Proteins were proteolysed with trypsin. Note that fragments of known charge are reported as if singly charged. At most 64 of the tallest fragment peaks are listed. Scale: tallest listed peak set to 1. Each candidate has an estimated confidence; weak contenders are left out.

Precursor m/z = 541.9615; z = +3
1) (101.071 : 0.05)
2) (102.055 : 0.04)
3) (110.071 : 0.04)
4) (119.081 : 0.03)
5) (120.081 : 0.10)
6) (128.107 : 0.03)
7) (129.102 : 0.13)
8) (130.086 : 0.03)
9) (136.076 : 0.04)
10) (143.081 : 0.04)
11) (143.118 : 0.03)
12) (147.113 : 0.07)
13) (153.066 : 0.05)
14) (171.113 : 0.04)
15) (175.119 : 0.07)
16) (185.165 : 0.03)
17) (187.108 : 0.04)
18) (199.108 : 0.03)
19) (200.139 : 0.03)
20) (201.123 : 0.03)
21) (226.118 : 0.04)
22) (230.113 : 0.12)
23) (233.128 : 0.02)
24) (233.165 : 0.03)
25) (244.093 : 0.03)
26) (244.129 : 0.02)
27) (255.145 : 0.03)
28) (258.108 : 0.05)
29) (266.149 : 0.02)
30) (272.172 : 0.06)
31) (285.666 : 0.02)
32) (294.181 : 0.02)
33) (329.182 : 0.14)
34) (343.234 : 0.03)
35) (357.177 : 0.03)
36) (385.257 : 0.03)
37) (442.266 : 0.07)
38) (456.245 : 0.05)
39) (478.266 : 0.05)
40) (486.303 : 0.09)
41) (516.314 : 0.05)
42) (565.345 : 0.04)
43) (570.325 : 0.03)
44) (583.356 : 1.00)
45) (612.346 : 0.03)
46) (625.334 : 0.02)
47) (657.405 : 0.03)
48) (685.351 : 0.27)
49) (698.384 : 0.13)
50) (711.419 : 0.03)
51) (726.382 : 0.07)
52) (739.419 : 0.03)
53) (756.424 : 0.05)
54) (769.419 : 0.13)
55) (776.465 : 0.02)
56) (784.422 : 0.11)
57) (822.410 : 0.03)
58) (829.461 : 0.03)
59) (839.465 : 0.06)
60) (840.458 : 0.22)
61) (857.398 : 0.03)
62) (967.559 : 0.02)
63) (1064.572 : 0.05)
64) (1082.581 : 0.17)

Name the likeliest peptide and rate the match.
TQVLQDVAADPTLPR (confidence 0.99)

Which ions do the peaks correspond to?
175.119 is y1 | 272.172 is y2 | 385.257 is y3 | 486.303 is y4 | 583.356 is y5 | 698.384 is y6 | 769.419 is y7 | 840.458 is y8 | 230.113 is b2 | 329.182 is b3 | 442.266 is b4 | 570.325 is b5 | 685.351 is b6 | 784.422 is b7 | 255.145 is y2-NH3 | 565.345 is y5-H2O | 756.424 is a7 | 143.081 is internal AA | 143.118 is internal VA-CO | 171.113 is internal VA | 199.108 is internal PT | 244.093 is internal QD | 258.108 is internal AAD | 357.177 is internal LQD | 456.245 is internal VLQD | 101.071 is immonium Q

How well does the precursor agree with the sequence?
The calculated value is m/z 541.9615, and the resulting error is -0.1 ppm.

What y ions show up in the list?
y1, y2, y3, y4, y5, y6, y7 and y8.

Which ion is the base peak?
That peak, m/z 583.356, is y5: the last 5 residues (PTLPR), charge 1+.

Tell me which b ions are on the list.
b2, b3, b4, b5, b6 and b7.